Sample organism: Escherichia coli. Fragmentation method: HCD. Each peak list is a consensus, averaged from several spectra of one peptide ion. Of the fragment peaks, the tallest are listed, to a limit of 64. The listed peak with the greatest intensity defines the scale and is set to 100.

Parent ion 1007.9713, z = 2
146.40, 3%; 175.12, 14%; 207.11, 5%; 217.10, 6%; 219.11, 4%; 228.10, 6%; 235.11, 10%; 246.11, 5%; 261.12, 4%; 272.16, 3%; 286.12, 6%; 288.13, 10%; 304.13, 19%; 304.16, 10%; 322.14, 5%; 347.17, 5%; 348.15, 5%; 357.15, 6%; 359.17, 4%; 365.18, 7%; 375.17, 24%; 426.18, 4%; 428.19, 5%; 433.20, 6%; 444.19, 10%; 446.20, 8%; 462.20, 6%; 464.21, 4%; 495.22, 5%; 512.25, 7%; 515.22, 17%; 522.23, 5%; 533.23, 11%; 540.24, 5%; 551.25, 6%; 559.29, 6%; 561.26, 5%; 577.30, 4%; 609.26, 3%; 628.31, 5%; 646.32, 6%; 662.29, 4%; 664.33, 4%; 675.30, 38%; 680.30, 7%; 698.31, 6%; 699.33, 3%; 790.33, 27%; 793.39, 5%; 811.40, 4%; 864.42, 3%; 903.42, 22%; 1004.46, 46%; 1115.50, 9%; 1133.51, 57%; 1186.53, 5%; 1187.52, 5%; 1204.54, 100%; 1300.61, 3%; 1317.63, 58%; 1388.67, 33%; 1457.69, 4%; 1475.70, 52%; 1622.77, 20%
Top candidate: FSSAFSALAETLDNQEER (99%)
Mods: none; Molecular formula: C86H131N23O33; Monoisotopic mass: 2013.9280 Da; Species: Escherichia coli; Stretches of unproven order: F1-S2
Peak annotations:
175.12,y1
207.11,a2
217.10,b2-H2O
219.11,AF internal
228.10,SSA-H2O internal
235.11,b2
246.11,SSA internal
272.16,SAL internal
304.13,b3-H2O
304.16,y2
322.14,b3
375.17,b4-H2O
433.20,y3
512.25,a5
522.23,b5-H2O
540.24,b5
561.26,y4
609.26,b6-H2O
675.30,y5
680.30,b7-H2O
698.31,b7
790.33,y6
793.39,b8-H2O
811.40,b8
864.42,b9-H2O
903.42,y7
1004.46,y8
1115.50,y9-H2O
1133.51,y9
1186.53,y10-H2O
1187.52,y10-NH3
1204.54,y10
1300.61,y11-NH3
1317.63,y11
1388.67,y12
1457.69,y13-H2O
1475.70,y13
1622.77,y14